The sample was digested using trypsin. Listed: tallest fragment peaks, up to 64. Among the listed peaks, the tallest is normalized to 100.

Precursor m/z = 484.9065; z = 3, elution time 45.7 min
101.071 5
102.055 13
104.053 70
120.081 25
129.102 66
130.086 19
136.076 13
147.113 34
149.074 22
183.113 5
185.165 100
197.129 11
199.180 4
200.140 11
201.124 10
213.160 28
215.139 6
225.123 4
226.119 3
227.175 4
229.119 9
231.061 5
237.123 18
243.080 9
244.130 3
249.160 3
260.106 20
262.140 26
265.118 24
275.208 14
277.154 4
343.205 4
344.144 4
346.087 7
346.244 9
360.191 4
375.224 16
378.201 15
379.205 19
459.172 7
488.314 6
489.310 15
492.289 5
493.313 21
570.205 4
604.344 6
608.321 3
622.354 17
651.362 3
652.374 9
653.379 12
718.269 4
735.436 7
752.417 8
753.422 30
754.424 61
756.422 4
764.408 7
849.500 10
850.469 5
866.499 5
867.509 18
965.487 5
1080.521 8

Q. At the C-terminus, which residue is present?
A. Residue: lysine (K).

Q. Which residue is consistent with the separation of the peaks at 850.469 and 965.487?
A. A difference of 115.018 is observed; it matches aspartate (D), residue mass 115.027.

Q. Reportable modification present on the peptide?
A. Nope.

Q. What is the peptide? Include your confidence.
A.
* MQLDDDLEFAKK (0.99)

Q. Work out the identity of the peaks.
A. 101.07 = imm(Q) | 102.06 = imm(E) | 104.05 = imm(M) | 120.08 = imm(F) | 129.10 = y(1)-H2O | 130.09 = y(1)-NH3 | 147.11 = y(1) | 243.08 = b(2)-NH3 | 260.11 = b(2) | 275.21 = y(2) | 344.14 = LDD internal | 346.09 = DDD internal | 346.24 = y(3) | 459.17 = LDDD internal | 493.31 = y(4) | 604.34 = y(5)-H2O | 622.35 = y(5) | 718.27 = b(6) | 735.44 = y(6) | 850.47 = y(7) | 965.49 = y(8) | 1080.52 = y(9)